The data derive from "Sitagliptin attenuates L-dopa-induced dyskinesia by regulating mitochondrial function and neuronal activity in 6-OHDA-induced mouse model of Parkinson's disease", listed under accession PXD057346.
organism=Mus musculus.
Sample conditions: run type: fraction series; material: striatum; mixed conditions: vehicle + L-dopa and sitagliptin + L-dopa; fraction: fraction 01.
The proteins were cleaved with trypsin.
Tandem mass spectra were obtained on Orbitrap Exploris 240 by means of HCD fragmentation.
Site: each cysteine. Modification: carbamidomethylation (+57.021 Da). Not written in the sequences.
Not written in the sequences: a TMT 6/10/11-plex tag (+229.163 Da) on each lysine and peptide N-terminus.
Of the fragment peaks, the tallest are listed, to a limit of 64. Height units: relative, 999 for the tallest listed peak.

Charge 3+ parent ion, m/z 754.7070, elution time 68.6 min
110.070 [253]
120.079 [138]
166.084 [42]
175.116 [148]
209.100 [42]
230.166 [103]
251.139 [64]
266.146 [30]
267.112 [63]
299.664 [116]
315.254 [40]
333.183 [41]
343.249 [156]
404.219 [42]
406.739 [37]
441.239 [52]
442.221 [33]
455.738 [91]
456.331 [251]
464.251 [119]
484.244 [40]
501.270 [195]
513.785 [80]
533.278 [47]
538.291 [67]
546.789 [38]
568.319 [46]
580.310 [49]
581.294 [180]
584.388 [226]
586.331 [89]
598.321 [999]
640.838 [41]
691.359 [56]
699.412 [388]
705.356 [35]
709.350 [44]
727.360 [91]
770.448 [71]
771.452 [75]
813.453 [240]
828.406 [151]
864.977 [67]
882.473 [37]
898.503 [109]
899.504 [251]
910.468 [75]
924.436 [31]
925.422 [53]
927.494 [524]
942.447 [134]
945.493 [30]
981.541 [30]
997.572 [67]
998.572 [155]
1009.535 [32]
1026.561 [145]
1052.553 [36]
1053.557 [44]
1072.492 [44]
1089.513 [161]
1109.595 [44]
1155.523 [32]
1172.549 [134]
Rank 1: LLQDNNVM(ox)FNTEPPAGTR (99%)
Modifications: oxidation on M8; Precursor error: -14.2 ppm; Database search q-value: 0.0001
What each peak is: 120.079 -> immonium F | 175.116 -> y1 | 230.166 -> whole tag | 251.139 -> y5(2+) | 266.146 -> int. PPA | 299.664 -> y6(2+) | 315.254 -> a1 | 333.183 -> y3 | 343.249 -> b1 | 404.219 -> y4 | 456.331 -> b2 | 484.244 -> y5-NH3 | 501.270 -> y5 | 580.310 -> y6-H2O | 581.294 -> y6-NH3 | 584.388 -> b3 | 598.321 -> y6 | 699.412 -> b4 | 709.350 -> y7-H2O | 727.360 -> y7 | 813.453 -> b5 | 828.406 -> y8 | 899.504 -> a6 | 910.468 -> b6-NH3 | 924.436 -> y9-H2O | 925.422 -> y9-NH3 | 927.494 -> b6 | 942.447 -> y9 | 998.572 -> a7 | 1009.535 -> b7-NH3 | 1026.561 -> b7 | 1072.492 -> y10-NH3 | 1089.513 -> y10 | 1109.595 -> b8-CH4SO | 1172.549 -> y11-CH4SO